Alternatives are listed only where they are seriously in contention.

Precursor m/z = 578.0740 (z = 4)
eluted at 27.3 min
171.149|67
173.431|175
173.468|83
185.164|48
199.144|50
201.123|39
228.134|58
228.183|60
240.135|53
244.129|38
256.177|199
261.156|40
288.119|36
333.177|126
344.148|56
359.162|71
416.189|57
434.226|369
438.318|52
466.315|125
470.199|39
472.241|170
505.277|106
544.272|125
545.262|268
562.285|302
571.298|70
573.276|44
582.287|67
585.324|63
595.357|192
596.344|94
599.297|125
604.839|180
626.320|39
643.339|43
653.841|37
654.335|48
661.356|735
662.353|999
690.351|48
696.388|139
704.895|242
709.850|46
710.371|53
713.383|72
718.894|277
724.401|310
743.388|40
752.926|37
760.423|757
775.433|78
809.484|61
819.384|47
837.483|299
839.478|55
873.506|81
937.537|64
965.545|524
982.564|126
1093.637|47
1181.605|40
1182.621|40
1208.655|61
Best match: RVPIEEIQKDDIIVVQTGEK (confidence 99%)
Formula: C101H173N27O34 | Calculated mass: 2308.2638 Da | Intensity explained: 74% | Cleavages seen: 15 of 19
Annotated peaks:
333.177: y(3)
434.226: y(4)
562.285: y(5)
661.356: y(6)
760.423: y(7)
873.506: y(8)
256.177: b(2)
466.315: b(4)
595.357: b(5)
724.401: b(6)
837.483: b(7)
965.545: b(8)
1093.637: b(9)
604.839: b(10)++
662.353: b(11)++
718.894: b(12)++
775.433: b(13)++
544.272: y(5)-H2O
545.262: y(5)-NH3
643.339: y(6)-H2O
743.388: y(7)-NH3
653.841: b(11)-NH3++
228.183: a(2)
438.318: a(4)
171.149: internal VV-CO
199.144: internal VV
228.134: internal VQ
244.129: internal KD
288.119: internal TGE
344.148: internal DDI
472.241: internal KDDI
710.371: internal PIEEIQ

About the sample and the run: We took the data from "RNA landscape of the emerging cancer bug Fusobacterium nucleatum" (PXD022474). The biological material was derived from Fusobacterium nucleatum subsp. nucleatum ATCC 23726. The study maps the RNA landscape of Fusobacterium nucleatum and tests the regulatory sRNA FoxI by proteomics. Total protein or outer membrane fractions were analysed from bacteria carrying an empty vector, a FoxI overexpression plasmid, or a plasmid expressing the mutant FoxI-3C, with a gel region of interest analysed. Enzyme used for proteolysis: trypsin. Setup: Orbitrap Fusion, HCD.